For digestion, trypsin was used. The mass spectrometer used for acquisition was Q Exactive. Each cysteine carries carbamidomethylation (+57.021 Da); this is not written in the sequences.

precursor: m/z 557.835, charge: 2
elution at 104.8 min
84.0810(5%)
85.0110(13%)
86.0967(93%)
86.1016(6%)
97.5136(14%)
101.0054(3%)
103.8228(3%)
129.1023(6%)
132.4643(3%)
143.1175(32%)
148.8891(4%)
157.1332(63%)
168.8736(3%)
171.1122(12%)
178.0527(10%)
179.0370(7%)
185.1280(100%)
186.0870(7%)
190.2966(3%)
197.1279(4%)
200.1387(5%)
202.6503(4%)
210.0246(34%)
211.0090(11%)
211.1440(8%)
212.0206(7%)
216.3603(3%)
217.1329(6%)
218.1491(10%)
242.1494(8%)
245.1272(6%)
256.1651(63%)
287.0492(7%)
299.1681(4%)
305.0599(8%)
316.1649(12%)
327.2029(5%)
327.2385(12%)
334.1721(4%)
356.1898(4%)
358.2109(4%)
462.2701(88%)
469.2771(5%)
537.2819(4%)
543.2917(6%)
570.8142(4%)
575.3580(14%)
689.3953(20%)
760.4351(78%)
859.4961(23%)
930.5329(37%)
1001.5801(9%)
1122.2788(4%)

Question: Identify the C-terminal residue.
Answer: That is lysine (K).

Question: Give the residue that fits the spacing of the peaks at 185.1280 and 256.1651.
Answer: That is a gap of 71.0371, so it matches alanine (A) (residue mass 71.0371).

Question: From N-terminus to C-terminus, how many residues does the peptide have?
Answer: A total of 11 residues.

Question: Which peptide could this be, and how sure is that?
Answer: LAAVANLPFAK (prob. 99%)

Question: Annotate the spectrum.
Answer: imm. K-NH3 84.08, imm. L/I 86.10, y1-H2O 129.10, int AV-CO 143.12, a2 157.13, int AV 171.11, b2 185.13, int AN 186.09, y2-H2O 200.14, int LP 211.14, int PF-CO 217.13, y2 218.15, int AAV 242.15, int PF 245.13, b3 256.17, int ANL 299.17, int PFA 316.16, int AVAN 356.19, int LPF 358.21, y4 462.27, y5 575.36, y6 689.40, y7 760.44, y8 859.50, y9 930.53, y10 1001.58

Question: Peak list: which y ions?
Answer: y2, y4, y5, y6, y7, y8, y9 and y10.

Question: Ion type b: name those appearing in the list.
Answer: b2 and b3.

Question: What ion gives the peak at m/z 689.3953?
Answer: The peak at m/z 689.3953 is y6: the last 6 residues (NLPFAK), charge 1+.

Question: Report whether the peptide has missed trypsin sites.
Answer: No site was missed.